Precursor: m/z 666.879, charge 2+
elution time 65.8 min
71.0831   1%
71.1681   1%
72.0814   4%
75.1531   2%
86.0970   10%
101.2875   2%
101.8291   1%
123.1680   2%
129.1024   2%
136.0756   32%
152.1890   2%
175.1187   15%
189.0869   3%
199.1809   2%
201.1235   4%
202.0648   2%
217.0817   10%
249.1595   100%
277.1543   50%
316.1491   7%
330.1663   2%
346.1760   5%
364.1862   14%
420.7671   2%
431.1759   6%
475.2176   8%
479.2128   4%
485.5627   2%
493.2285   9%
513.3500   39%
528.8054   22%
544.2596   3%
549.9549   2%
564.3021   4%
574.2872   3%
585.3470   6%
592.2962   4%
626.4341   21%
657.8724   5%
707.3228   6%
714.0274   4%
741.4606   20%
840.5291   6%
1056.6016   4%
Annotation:
175.1187  y1+ +R
513.3500  y4+ +PIK
626.4341  y5+ +I
741.4606  y6+ +D
840.5291  y7+ +V
420.7671  y7++
1056.6016  y9+ +SE
528.8054  y9++
585.3470  y10++ +L
277.1543  b2+ +YL
364.1862  b3+ +S
493.2285  b4+ +E
592.2962  b5+ +V
707.3228  b6+ +D
346.1760  b3-H2O+
475.2176  b4-H2O+
574.2872  b5-H2O+
249.1595  a2+
564.3021  a5+
657.8724  p-H2O++
189.0869  internal SE-CO
201.1235  internal LS
217.0817  internal SE
316.1491  internal SEV
330.1663  internal LSE
431.1759  internal SEVD
72.0814  V immonium
86.0970  L/I immonium
136.0756  Y immonium
Ranking: {"YLSEVDIPIKR": "99%"}
Mods: none
Formula: C61H101N15O18
Monoisotopic mass: 1331.7449 Da
Intensity explained: 93%
Bonds covered: 8 of 10
Source protein: Phosphomannomutase (CNAG_05351, J9VWB9)
Location: 127-137
Species: Cryptococcus neoformans
Residues the ladder does not order: P8-K10

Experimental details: This sample is of Cryptococcus neoformans VNI origin. The sample: strain: clinical isolate 2807 (VNI); material: cytoplasmic protein extract of yeast cells; medium: minimal medium. Digestion protease: trypsin. Acquisition was done on Q Exactive HF.